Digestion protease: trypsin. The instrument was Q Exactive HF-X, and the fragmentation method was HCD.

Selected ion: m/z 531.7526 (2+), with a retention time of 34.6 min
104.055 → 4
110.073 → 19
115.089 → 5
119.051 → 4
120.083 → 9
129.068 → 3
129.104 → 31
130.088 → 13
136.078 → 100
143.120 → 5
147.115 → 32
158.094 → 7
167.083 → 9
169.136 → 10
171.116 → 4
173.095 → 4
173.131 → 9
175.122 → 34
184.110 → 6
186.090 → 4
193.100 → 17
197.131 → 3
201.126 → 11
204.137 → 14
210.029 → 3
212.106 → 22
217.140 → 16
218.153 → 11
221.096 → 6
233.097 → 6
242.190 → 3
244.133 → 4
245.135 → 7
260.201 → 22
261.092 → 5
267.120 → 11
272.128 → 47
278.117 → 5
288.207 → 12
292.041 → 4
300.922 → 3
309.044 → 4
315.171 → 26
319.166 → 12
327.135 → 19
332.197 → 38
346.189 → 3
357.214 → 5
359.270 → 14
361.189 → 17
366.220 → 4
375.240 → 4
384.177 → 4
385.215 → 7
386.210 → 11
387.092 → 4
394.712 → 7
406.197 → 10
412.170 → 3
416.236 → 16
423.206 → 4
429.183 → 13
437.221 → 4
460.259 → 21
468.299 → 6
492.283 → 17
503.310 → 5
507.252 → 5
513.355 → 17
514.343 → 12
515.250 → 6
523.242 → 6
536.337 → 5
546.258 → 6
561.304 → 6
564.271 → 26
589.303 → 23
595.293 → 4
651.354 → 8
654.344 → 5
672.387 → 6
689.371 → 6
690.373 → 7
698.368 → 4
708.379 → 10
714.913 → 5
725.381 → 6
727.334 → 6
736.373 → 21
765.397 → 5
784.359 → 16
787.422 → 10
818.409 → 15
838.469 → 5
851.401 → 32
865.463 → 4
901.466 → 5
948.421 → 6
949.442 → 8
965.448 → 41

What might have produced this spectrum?
PNDFEVGER (confidence 99%)

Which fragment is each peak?
y1	175.12
y3	361.19
y4	460.26
y5	589.30
y6	736.37
y7	851.40
y8	965.45
b2	212.11
b3	327.14
y1-NH3	158.09
y8-NH3	948.42
a2	184.11
precursor-NH3++	523.24
Imm-F	120.08